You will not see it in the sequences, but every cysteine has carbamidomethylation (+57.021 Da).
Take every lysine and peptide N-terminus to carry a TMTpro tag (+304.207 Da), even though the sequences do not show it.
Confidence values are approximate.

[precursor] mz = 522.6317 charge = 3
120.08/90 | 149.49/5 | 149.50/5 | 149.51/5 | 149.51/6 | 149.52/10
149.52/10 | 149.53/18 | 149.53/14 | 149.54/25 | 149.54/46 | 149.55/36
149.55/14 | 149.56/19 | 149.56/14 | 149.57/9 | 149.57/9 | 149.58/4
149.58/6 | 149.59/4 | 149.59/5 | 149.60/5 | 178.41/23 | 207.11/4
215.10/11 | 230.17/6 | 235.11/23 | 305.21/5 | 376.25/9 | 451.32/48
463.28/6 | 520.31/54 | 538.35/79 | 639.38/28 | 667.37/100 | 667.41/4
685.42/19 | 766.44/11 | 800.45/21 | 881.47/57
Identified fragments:
  451.32 y1 +K
  538.35 y2 +S
  685.42 y3 +F
  800.45 y4 +D
  376.25 b1 +A
  463.28 b2 +S
  520.31 b3 +G
  667.37 b4 +F
  766.44 b5 +V
  881.47 b6 +D
  667.41 y3-H2O
  639.38 a4
  207.11 int(FS-CO)
  215.10 int(VD)
  235.11 int(FS)
  120.08 imm F
  305.21 cleaved tag
Best candidate: ASGFVDFSK (firm)
Modified residues: only the fixed ones; Chemical formula: C60[13C]14H114N12[15N]4O20; Calculated monoisotopic mass: 1564.8746 Da; Precursor error: -0.9 ppm; Bond coverage: 8 of 8; Observed mass: 1564.873 Da; Specificity: one end was not made by the enzyme

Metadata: The sample material stems from Homo sapiens. The sample: strain: HCT116; material: cell lysate; extract: soluble fraction after 48-58 °C heat gradient; multiplexed treatments: water control, O-acetyl-ADP-ribose, ADP-ribose, nicotinamide, NAD, AMP (1 mM each). Cleavage enzyme: trypsin. Spectra were recorded on Orbitrap Fusion Lumos using HCD fragmentation.